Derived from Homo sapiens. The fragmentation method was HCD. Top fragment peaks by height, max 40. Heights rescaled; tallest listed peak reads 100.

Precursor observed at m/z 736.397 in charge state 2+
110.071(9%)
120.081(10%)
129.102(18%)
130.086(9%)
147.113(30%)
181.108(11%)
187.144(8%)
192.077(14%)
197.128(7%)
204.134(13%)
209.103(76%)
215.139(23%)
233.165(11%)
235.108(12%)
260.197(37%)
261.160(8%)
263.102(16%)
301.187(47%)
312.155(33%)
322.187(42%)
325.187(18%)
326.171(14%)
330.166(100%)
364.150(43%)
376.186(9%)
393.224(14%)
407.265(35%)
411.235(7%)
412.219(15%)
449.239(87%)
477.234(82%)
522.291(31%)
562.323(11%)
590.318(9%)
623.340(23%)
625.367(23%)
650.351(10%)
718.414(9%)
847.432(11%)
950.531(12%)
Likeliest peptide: AHLAEPLDPVQPGK [0.99]
Modified residues: none
Molecular formula: C66H106N18O20
Calculated monoisotopic mass: 1470.7831 Da
Share of listed intensity explained: 47%
Backbone bonds with an ion: 8 of 13
Source protein: Cytoplasmic aconitate hydratase (ACO1, P21399)
Position in protein: 6-19
Organism: Homo sapiens
Residues whose order the peaks leave open: A1-H2, P6-D8, P9-Q11
Peak assignments: 209.103 = b2, 301.187 = y3, 322.187 = b3, 312.155 = int(DPV), 522.291 = int(PLDPV), 147.113 = y1, 625.367 = y6, 623.340 = y12-H2O^2, 325.187 = int(PVQ), 129.102 = y1-H2O, 412.219 = y4-NH3, 393.224 = b4, 326.171 = int(PLD), 204.134 = y2, 950.531 = y9, 181.108 = a2, 847.432 = b8, 650.351 = int(PLDPVQ), 110.071 = imm(H), 130.086 = y1-NH3, 411.235 = y4-H2O